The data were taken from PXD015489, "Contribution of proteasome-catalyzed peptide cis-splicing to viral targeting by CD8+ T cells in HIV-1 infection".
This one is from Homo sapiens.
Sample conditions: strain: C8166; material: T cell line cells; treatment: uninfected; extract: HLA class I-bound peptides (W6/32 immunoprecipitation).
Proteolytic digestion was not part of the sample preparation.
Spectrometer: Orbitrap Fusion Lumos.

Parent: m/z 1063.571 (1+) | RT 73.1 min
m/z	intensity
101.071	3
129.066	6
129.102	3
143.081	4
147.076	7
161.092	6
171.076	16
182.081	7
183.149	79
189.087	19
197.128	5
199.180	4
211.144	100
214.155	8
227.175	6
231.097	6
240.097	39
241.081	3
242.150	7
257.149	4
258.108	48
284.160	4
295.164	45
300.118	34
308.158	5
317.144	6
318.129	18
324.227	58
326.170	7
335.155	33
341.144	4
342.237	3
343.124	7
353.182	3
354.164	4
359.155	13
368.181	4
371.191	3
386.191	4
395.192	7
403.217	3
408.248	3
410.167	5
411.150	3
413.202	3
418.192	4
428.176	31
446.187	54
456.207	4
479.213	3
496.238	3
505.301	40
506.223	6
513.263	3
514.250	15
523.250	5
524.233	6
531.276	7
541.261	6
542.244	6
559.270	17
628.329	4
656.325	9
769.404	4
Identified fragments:
| m/z | ion |
|---|---|
| 182.081 | y1 +Y |
| 295.164 | y2 +L |
| 408.248 | y3 +I |
| 505.301 | y4 +P |
| 189.087 | b2 +ST |
| 318.129 | b3 +E |
| 446.187 | b4 +Q |
| 559.270 | b5 +I |
| 656.325 | b6 +P |
| 769.404 | b7 +I |
| 428.176 | b4-H2O |
| 541.261 | b5-H2O |
| 542.244 | b5-NH3 |
| 161.092 | a2 |
| 418.192 | a4 |
| 531.276 | a5 |
| 628.329 | a6 |
| 324.227 | internal IPI |
| 341.144 | internal TEQ-H2O |
| 353.182 | internal EQI-H2O |
| 359.155 | internal TEQ |
| 371.191 | internal EQI |
| 101.071 | immonium Q |
Putative peptide: STEQIPILY (0.99)
Modified residues: none
Chemical formula: C49H78N10O16
Calculated mass: 1062.5597 Da
Backbone bonds with an ion: 7 of 8
Protein: Glutamine--fructose-6-phosphate aminotransferase [isomerizing] 2 (GFPT2, O94808)
Location: 215-223
Stretches of unproven order: S1-T2